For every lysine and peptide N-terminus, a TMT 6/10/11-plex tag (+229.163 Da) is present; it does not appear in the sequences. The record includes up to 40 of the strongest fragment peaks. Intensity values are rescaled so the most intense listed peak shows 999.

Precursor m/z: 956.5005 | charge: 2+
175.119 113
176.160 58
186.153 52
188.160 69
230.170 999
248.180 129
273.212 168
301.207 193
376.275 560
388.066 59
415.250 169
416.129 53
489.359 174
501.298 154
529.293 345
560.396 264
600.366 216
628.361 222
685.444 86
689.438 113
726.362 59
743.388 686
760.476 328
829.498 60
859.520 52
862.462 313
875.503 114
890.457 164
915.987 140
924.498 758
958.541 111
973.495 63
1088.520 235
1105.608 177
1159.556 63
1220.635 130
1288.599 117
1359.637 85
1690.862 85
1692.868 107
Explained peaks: {"376.275": "y1", "489.359": "y2", "560.396": "y3", "689.438": "y4", "760.476": "y5", "875.503": "y6", "301.207": "b1", "415.250": "b2", "529.293": "b3", "628.361": "b4", "743.388": "b5", "890.457": "b6", "958.541": "y7-64", "1105.608": "y8-64", "1220.635": "y9-64", "726.362": "b5-17", "973.495": "b7-64", "1088.520": "b8-64", "1159.556": "b9-64", "1288.599": "b10-64", "1359.637": "b11-64", "273.212": "a1", "501.298": "a3", "600.366": "a4", "862.462": "a6", "924.498": "precursor-64(2+)", "230.170": "intact tag"}
Proposed peptides:
1. ANNVDFM(+15.99)DAEALK (firm, 99%)
PTMs: oxidation on M7
Calculated mass: 1910.9814 Da
Intensity explained: 87%
Bond coverage: 12 of 12
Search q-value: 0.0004
Source protein: Large ribosomal subunit protein uL1 (RpL10Ab, Q9VTP4)
Order not shown by the fragments: none

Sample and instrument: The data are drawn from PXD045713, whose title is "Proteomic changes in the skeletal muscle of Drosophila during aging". Sample source (organism): Drosophila melanogaster. The sample: run type: fraction series; strain: w1118; material: thorax (skeletal muscle), male; mixed conditions: age 1 week and 8 weeks; fraction: 11. For digestion, trypsin was used. Run on Orbitrap Fusion, fragmented with HCD.